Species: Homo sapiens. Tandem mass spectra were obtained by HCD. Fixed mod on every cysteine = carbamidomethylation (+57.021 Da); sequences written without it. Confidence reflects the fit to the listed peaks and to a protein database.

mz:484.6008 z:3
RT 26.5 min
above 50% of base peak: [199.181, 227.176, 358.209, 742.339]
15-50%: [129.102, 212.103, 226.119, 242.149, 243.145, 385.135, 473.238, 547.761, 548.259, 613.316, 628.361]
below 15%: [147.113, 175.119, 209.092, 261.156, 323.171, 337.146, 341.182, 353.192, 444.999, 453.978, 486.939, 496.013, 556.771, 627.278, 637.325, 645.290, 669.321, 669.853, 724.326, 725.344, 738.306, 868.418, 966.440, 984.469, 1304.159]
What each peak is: y1 147.113 | y2 261.156 | y3 358.209 | y4 473.238 | y6 645.290 | y7 742.339 | y9 984.469 | y10^2 556.771 | y11^2 613.316 | y12^2 669.853 | b2 227.176 | y1-18 129.102 | y2-18 243.145 | y3-17 341.182 | y6-18 627.278 | y7-18 724.326 | y10-18^2 547.761 | y10-17^2 548.259 | a2 199.181 | internal-PN 212.103 | internal-IQ 242.149 | internal-PGDD 385.135
Ranking:
1. LLIQNKPGDDPNK - 0.99
PTMs: none
Calculated mass: 1450.7780 Da
Error: +1.8 ppm
Intensity explained: 78%
Bond coverage: 10 of 12
Protein: Nuclear pore complex protein Nup214 (NUP214, P35658)
Location: 67-79
Taxon: Homo sapiens
Observed mass: 1450.781 Da